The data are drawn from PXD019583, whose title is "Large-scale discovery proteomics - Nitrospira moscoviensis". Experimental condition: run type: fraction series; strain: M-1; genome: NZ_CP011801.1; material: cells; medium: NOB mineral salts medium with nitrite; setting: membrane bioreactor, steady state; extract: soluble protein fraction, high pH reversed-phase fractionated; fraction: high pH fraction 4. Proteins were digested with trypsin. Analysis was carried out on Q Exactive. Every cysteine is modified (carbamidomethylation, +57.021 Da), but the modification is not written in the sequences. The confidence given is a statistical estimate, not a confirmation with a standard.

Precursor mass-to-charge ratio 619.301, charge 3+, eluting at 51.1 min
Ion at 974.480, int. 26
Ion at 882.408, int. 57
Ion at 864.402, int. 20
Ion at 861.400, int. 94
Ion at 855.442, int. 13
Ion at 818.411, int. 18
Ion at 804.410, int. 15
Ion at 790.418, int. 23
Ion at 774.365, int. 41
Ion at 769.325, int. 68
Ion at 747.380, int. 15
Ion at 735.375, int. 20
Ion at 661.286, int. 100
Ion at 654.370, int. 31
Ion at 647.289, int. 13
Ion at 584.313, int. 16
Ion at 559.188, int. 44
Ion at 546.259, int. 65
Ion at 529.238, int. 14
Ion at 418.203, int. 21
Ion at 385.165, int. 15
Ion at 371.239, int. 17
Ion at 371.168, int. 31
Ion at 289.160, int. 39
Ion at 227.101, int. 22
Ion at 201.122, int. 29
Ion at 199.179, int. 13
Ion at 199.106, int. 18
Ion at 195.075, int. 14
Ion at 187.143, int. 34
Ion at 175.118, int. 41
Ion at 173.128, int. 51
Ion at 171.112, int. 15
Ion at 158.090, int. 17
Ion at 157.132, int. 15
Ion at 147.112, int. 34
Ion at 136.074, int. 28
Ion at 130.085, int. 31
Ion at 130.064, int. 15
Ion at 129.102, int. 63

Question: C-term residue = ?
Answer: Arginine, written R.

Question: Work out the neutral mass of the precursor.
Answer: The calculation (m/z − 1.00728) × 3 returns 1854.881 Da.

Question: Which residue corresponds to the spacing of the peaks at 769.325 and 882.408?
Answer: Spacing 113.083 -> leucine or isoleucine (L/I), residue mass 113.084.

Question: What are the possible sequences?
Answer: CSSHSPLLISIDQEGGR, 0.99

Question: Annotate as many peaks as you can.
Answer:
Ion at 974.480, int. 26 y9
Ion at 882.408, int. 57 b8
Ion at 864.402, int. 20 b8-H2O
Ion at 861.400, int. 94 y8
Ion at 855.442, int. 13 unknown
Ion at 818.411, int. 18 unknown
Ion at 804.410, int. 15 unknown
Ion at 790.418, int. 23 unknown
Ion at 774.365, int. 41 y7
Ion at 769.325, int. 68 b7
Ion at 747.380, int. 15 unknown
Ion at 735.375, int. 20 unknown
Ion at 661.286, int. 100 y6
Ion at 654.370, int. 31 unknown
Ion at 647.289, int. 13 unknown
Ion at 584.313, int. 16 unknown
Ion at 559.188, int. 44 b5
Ion at 546.259, int. 65 y5
Ion at 529.238, int. 14 y5-NH3
Ion at 418.203, int. 21 y4
Ion at 385.165, int. 15 b7++
Ion at 371.239, int. 17 unknown
Ion at 371.168, int. 31 unknown
Ion at 289.160, int. 39 y3
Ion at 227.101, int. 22 unknown
Ion at 201.122, int. 29 internal-IS
Ion at 199.179, int. 13 unknown
Ion at 199.106, int. 18 unknown
Ion at 195.075, int. 14 unknown
Ion at 187.143, int. 34 unknown
Ion at 175.118, int. 41 y1
Ion at 173.128, int. 51 internal-IS-CO
Ion at 171.112, int. 15 unknown
Ion at 158.090, int. 17 y1-NH3
Ion at 157.132, int. 15 unknown
Ion at 147.112, int. 34 unknown
Ion at 136.074, int. 28 unknown
Ion at 130.085, int. 31 unknown
Ion at 130.064, int. 15 unknown
Ion at 129.102, int. 63 unknown

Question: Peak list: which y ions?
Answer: y1, y3, y4, y5, y6, y7, y8 and y9.

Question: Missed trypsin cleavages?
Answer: No.

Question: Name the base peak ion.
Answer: That peak, m/z 661.286, is y6: the last 6 residues (DQEGGR), charge 1+.